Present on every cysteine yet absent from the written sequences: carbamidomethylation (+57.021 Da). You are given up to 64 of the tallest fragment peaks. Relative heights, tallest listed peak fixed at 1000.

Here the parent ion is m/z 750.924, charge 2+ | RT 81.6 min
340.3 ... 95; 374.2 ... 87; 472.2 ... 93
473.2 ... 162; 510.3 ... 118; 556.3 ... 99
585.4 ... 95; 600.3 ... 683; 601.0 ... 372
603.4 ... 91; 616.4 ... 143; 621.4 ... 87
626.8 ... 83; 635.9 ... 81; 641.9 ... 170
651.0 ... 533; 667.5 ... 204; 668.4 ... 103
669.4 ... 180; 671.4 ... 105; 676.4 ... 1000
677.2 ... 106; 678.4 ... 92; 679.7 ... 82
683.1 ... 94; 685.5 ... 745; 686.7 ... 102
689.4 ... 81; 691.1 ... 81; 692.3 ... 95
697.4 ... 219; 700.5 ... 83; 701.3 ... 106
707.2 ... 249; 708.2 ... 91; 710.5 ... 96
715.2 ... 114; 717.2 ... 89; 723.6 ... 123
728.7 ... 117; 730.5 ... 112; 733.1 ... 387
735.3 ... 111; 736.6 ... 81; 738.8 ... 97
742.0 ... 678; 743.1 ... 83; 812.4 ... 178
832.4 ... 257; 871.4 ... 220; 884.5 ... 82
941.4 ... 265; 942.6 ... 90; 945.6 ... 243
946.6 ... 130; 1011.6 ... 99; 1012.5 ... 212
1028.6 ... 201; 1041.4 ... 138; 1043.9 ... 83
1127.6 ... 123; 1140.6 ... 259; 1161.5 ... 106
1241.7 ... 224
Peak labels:
616.4	y5
832.4	y7 +SE
945.6	y8 +I
473.2	y8(2+)
651.0	y11(2+) +QQV
700.5	y12(2+) +V
556.3	b5
669.4	b6 +I
1140.6	b10
1241.7	b11 +T
685.5	b12(2+) +Q
742.0	precursor-H2O(2+)
946.6	y8 iso1
Suggested sequence: TVQQVISERVTQL [99%]
Elemental formula: C64H113N19O22 | Intensity explained: 32% | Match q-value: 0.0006 | Source protein: Collagen alpha-3(VI) chain (COL6A3, P12111) | Observed mass: 1499.833 Da | Termini: one end was not made by the enzyme | Residues whose order the peaks leave open: Q3-V5, S7-E8, R9-V10

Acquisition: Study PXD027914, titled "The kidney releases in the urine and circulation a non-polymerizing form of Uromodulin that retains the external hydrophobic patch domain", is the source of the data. The sample was prepared from Homo sapiens. Experimental condition: method: Orbitrap Fusion Lumos, chymotrypsin digest, CID. For digestion, chymotrypsin was used. Fragmentation mode: CID. Fragment masses are of low resolution, good to about 0.5 m/z.